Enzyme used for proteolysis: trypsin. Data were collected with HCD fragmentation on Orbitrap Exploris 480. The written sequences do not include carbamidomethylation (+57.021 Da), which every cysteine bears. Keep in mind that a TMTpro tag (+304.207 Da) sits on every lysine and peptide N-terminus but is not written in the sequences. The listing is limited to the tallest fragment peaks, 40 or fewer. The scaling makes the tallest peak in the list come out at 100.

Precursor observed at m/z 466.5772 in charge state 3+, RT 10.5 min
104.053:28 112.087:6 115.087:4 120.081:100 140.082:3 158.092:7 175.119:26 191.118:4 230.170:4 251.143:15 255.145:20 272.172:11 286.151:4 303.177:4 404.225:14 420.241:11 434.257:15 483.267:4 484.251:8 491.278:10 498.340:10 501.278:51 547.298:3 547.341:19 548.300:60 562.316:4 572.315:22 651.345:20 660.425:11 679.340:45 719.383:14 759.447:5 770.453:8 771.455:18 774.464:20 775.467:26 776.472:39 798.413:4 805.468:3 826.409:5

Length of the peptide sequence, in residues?
10 residues in total.

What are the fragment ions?
y1 +R = 175.119, y2 +Q = 303.177, y3 +T = 404.225, y4 +P = 501.278, y4^2 = 251.143, y5 +A = 572.315, y6 +F = 719.383, b1 +D = 420.241, b2 +A = 491.278, b3 +G = 548.300, b4 +M = 679.340, b5 +F = 826.409, y1-17 = 158.092, y2-17 = 286.151, y4-18 = 483.267, y4-17 = 484.251, a4 = 651.345, a5 = 798.413, imm. M = 104.053, imm. R-17 = 112.087, imm. F = 120.081

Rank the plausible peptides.
DAGMFAPTQR [almost certain, 99%]

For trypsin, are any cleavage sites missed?
None.

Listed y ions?
y1, y2, y3, y4, y5 and y6.

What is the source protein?
Choline-phosphate cytidylyltransferase A (Pcyt1a, P49586), residues 187 to 196.